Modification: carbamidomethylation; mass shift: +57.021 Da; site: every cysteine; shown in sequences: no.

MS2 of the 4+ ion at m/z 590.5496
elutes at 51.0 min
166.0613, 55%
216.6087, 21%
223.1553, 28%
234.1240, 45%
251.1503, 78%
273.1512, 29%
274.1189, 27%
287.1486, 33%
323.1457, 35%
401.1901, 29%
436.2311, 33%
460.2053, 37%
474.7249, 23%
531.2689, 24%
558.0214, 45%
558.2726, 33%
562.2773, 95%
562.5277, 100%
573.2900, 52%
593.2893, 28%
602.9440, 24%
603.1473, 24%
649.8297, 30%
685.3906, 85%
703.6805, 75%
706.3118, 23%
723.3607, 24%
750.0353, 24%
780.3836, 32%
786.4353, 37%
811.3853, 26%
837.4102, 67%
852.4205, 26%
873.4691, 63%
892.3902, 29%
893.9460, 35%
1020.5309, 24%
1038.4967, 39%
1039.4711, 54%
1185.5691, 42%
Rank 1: IHGGAHLNNFLFWCRTCKK - secure
Mods: only the fixed ones; Chemical formula: C106H159N33O25S2; Matched intensity: 54%; Bonds covered: 11 of 18; Protein: E3 SUMO-protein ligase ZNF451 (ZNF451, Q9Y4E5); Neutral mass: 2358.169 Da; Stretches of unproven order: G3-A5, C14-K19
Fragment ions:
223.16,a2
251.15,b2
287.15,b6^2+
323.15,int. HGGA
436.23,b5
531.27,b10^2+
562.28,y18^4+
562.53,y18^4+ M+1
573.29,b6
593.29,y8^2+
649.83,y9^2+
703.68,y17^3+
723.36,y10^2+
780.38,y11^2+
837.41,y12^2+
852.42,y6
893.95,y13^2+
1038.50,y7
1185.57,y8

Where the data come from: Biological source: Homo sapiens. Conditions of this sample: strain: U2OS; treatment: untreated; time: 0 h; extract: His10-SUMO-2 conjugate purification (denaturing). Digestion: trypsin. For these spectra the fragmentation method was HCD.